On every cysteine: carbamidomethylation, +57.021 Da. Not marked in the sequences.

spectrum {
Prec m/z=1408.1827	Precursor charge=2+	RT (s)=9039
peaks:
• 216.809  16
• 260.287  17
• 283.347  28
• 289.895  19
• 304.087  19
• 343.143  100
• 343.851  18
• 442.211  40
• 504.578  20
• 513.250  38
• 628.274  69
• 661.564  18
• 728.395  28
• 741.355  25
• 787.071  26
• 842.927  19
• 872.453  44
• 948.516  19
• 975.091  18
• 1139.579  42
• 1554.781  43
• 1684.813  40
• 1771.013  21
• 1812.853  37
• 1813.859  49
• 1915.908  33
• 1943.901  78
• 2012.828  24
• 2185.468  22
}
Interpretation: TLRDIETFYNTTVEEMPMNVADLI
Confidence in the match: 60%
Measured neutral mass: 2814.351 Da
Fragment ions: internal-PMN 343.143 | b16 1943.901 | internal-PMNVAD 628.274 | b15 isotope 1813.859 | y8 872.453 | b13 1554.781 | b9 1139.579 | internal-PMNV 442.211 | internal-PMNVA 513.250 | b15 1812.853 | a16 1915.908 | b6 728.395

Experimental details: The sample was prepared from Dicentrarchus labrax. Cleaved with trypsin. The data come from Q Exactive.